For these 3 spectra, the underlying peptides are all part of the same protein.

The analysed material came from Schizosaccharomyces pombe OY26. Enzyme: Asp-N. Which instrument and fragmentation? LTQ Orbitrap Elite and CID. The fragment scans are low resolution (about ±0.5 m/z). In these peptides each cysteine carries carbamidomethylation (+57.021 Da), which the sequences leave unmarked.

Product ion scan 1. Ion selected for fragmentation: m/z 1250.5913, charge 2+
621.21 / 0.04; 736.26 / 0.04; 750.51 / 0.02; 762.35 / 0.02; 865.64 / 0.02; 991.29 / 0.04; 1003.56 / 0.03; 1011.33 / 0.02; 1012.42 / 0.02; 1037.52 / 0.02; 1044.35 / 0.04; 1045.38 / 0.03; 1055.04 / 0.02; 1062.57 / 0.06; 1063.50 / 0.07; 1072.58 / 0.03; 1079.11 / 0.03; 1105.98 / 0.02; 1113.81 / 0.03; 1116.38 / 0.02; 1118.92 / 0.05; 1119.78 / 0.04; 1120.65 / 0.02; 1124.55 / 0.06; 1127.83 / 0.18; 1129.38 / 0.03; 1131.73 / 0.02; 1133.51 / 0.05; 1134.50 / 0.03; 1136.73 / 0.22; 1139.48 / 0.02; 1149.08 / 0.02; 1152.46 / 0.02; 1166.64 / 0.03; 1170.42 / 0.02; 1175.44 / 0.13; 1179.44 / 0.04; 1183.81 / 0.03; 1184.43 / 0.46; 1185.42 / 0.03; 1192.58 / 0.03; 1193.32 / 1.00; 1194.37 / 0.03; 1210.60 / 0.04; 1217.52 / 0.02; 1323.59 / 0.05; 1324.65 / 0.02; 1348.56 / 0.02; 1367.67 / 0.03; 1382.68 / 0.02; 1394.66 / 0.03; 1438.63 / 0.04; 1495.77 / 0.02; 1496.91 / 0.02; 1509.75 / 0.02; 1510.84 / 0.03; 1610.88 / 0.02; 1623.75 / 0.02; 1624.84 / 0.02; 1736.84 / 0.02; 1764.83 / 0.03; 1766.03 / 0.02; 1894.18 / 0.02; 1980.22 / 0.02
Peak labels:
  736.26 y6
  1152.46 y10
  1367.67 y12 +QS
  1438.63 y13 +A
  1509.75 y14 +A
  1055.04 y19^2
  762.35 b6
  991.29 b8 +QT
  1062.57 b9 +A
  1133.51 b10 +A
  1348.56 b12 +QS
  1764.83 b16
  1136.73 b20^2
  1044.35 b9-H2O
  1116.38 b10-NH3
  621.21 a5
  1127.83 b20-H2O^2 or b20-NH3^2
  1193.32 y21^2 or b21^2
  1766.03 b16 13C
Putative peptide: DFEQELQTAAQSSSLEKSYELP
Confidence: secure, 99%

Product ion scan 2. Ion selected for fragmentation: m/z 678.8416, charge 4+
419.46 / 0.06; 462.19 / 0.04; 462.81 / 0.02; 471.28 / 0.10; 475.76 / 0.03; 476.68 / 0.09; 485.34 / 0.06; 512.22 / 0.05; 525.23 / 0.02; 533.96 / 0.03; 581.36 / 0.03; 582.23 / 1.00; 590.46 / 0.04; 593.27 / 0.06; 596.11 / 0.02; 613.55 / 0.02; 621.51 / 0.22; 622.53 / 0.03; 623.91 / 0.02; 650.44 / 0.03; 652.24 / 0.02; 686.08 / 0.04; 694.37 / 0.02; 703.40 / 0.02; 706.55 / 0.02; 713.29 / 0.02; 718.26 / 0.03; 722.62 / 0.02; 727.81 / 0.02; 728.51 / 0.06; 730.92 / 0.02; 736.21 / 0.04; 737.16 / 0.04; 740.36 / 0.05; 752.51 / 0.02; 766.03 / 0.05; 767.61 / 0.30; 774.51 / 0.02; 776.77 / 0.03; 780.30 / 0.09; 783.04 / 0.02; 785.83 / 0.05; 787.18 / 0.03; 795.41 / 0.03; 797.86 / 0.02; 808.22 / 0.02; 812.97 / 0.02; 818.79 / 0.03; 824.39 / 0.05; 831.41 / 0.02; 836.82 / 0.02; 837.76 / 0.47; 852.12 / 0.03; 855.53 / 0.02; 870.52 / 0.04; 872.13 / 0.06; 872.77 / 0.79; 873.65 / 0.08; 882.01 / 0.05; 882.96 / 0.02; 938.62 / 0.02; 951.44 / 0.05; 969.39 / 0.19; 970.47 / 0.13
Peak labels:
  740.36 y6
  621.51 y11^2
  686.08 y12^2 +E
  767.61 y13^2 +Y
  872.77 y15^2 +PI
  582.23 y15^3
  780.30 y21^3
  870.52 b9
  969.39 b10 +V
  837.76 y7 or y23^3
  970.47 b10 13C
Putative peptide: DSGDGVTHTVPIYEGYALPHAIMRL
Confidence: secure, 99%

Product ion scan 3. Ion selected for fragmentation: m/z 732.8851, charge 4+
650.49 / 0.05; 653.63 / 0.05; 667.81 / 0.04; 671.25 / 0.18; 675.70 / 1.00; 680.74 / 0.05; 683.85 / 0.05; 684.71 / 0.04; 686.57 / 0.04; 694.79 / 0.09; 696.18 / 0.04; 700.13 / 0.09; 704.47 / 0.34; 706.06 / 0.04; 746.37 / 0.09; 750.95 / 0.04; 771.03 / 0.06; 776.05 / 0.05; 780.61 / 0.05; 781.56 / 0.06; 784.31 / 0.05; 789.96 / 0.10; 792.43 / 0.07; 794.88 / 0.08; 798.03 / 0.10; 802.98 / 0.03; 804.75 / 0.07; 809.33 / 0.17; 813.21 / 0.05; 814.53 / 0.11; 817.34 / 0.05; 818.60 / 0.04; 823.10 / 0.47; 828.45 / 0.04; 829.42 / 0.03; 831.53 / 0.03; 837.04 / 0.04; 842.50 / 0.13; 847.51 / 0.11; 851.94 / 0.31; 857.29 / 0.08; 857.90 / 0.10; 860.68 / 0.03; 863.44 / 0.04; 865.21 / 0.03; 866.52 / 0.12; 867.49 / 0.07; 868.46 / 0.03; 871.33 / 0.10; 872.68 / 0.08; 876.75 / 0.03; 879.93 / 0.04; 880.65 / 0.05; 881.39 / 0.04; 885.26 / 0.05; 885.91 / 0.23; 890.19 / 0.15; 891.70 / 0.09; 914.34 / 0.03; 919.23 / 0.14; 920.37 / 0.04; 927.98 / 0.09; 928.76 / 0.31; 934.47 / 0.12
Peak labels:
  863.44 y8
  789.96 b15^2
  823.10 b23^3
Putative peptide: DDAPRAVFPSIVGRPRHHGIMVGMGQK
Confidence: probable, 95%

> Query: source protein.
Actin (act1, P10989).

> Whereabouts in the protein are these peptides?
DDAPRAVFPSIVGRPRHHGIMVGMGQK (24-50), DSGDGVTHTVPIYEGYALPHAIMRL (154-178), DFEQELQTAAQSSSLEKSYELP (222-243).

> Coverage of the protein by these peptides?
covered=74; length=375 residues; coverage=20%